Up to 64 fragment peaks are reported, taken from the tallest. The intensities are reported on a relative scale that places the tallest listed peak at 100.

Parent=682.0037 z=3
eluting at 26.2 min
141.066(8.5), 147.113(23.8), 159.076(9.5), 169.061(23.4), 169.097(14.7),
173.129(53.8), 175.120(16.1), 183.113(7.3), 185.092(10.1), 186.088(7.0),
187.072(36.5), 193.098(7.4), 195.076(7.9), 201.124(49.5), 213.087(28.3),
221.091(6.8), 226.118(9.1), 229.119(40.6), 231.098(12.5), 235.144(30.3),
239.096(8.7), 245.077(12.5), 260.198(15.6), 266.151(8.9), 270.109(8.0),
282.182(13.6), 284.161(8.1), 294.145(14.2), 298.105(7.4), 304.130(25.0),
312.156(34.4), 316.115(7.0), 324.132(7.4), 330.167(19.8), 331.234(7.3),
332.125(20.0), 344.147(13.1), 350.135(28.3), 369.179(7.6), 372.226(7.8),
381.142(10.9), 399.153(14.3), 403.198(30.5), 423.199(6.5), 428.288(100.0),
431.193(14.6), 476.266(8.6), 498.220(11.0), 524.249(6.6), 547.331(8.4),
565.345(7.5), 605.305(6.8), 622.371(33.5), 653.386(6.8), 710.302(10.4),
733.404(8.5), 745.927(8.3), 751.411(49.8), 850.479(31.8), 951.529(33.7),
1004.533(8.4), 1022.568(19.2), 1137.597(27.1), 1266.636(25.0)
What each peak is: 147.11 -> y1; 159.08 -> a2; 169.06 -> b2-H2O; 169.10 -> internal PA; 173.13 -> internal TV-CO; 183.11 -> internal TV-H2O; 187.07 -> b2; 193.10 -> internal GY-CO; 201.12 -> internal TV; 213.09 -> internal ET-H2O; 221.09 -> internal GY; 229.12 -> internal VE; 231.10 -> internal ET; 245.08 -> internal ED; 260.20 -> y2; 282.18 -> internal PAL; 298.11 -> internal EDA-H2O; 312.16 -> internal VET-H2O; 316.12 -> internal EDA; 324.13 -> internal EGH; 330.17 -> internal VET; 331.23 -> y3; 332.13 -> b3-H2O; 344.15 -> internal VED; 350.14 -> b3; 423.20 -> internal VEGH; 428.29 -> y4; 431.19 -> b4-H2O; 476.27 -> y9 2+; 565.35 -> y5; 622.37 -> y6; 733.40 -> y7-H2O; 751.41 -> y7; 850.48 -> y8; 951.53 -> y9; 1022.57 -> y10; 1137.60 -> y11; 1266.64 -> y12
Suggested sequence: EGYVETVEDATVEGHPALK
P(correct): 99%
Runners-up: -
Modified residues: none
Formula: C89H138N22O33
Calculated monoisotopic mass: 2042.9797 Da
Mass error: +4.7 ppm
Share of listed intensity explained: 74%
Backbone bonds with an ion: 14 of 18
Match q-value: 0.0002
Taxon: Nitrospira moscoviensis
Observed mass: 2042.989 Da
Order taken from the database: E1-G2, V4-V7

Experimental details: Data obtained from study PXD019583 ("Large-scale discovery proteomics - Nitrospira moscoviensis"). The analysed material came from Nitrospira moscoviensis. Sample details: strain: M-1; genome: NZ_CP011801.1; material: cells; medium: NOB mineral salts medium with nitrite; setting: membrane bioreactor, steady state; extract: membrane protein fraction (DDM solubilised). Protease for the digest: trypsin. The peptides were measured on Q Exactive.